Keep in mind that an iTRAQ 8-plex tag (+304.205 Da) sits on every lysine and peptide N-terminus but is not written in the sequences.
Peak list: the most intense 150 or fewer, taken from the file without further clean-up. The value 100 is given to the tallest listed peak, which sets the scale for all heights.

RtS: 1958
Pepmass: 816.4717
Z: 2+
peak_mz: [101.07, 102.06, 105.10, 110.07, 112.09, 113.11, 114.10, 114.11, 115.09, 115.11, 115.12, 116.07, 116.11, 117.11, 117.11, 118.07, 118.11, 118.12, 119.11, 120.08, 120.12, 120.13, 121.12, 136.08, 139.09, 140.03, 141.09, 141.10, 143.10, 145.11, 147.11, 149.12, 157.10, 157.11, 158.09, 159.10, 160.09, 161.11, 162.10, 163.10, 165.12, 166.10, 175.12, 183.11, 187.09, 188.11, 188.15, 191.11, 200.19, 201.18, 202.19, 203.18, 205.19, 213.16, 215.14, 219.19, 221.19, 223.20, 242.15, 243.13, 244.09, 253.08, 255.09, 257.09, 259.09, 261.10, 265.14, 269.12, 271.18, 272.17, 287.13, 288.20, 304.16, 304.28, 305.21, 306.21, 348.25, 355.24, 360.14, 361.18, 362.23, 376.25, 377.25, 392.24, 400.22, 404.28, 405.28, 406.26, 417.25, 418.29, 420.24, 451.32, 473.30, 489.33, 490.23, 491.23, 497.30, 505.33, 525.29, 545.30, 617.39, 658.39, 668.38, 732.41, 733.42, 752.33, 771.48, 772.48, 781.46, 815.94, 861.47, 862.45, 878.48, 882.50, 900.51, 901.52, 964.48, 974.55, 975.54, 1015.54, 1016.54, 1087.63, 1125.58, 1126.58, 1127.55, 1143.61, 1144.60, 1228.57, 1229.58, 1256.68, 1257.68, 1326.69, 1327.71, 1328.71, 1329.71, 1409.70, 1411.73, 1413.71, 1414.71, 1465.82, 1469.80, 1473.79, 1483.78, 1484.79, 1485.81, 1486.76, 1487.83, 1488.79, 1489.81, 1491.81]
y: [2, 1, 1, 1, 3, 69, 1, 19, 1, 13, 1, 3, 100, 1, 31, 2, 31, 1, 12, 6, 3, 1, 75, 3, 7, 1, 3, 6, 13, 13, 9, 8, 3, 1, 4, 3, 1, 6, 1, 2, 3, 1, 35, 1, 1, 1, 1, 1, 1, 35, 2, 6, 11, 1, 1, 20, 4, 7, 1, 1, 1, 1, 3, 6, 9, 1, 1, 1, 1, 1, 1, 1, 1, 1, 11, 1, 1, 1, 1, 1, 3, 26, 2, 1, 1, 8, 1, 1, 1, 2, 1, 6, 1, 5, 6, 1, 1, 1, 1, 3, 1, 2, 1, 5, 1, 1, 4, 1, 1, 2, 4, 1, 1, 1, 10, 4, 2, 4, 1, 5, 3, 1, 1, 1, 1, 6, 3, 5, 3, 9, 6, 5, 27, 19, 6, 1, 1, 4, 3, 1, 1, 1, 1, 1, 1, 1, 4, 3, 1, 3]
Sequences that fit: {"ALQDELLQLER": "highly likely"}
Monoisotopic mass: 1630.9197 Da; Precursor error: +5.6 ppm; Bond coverage: 10 of 10; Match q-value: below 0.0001
Interpreted peaks: 116.11 = tag reporter, 121.12 = tag reporter, 113.11 = tag reporter, 175.12 = y1, 117.11 = tag reporter, 118.11 = tag reporter, 376.25 = b1, 114.11 = tag reporter, 115.11 = tag reporter, 119.11 = tag reporter, 305.21 = whole tag, 900.51 = y7, 1256.68 = y10, 1143.61 = y9, 732.41 = b4, 1015.54 = y8, 489.33 = b2, 861.47 = b5, 158.09 = y1-NH3, 974.55 = b6, 771.48 = y6, 901.52 = y7 13C, 545.30 = y4, 112.09 = imm(R-NH3), 120.12 = tag reporter, 1016.54 = y8 13C, 377.25 = b1 13C, 658.39 = y5, 101.07 = imm(Q), 617.39 = b3, 417.25 = y3, 304.16 = y2, 115.12 = tag reporter, 117.11 = tag reporter, 1125.58 = y9-H2O, 114.10 = tag reporter, 772.48 = y6 13C, 348.25 = a1, 1087.63 = b7, 400.22 = y3-NH3, 287.13 = y2-NH3, 733.42 = b4 13C, 1126.58 = y9-H2O 13C, 118.12 = tag reporter, 102.06 = imm(E), 157.11 = y1-H2O, 882.50 = y7-H2O, 306.21 = whole tag 13C

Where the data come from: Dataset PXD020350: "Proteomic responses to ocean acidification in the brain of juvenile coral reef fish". This sample is of Acanthochromis polyacanthus origin. Experimental condition: material: whole brain; time: juvenile, 5 weeks old; extract: protein, tryptic peptides, SCX fractionated; mixed channels: control and elevated CO2 (short-term, long-term, inter-generational) for sensitive and tolerant parental phenotypes. Enzyme used for proteolysis: trypsin. Instrument = Q Exactive HF.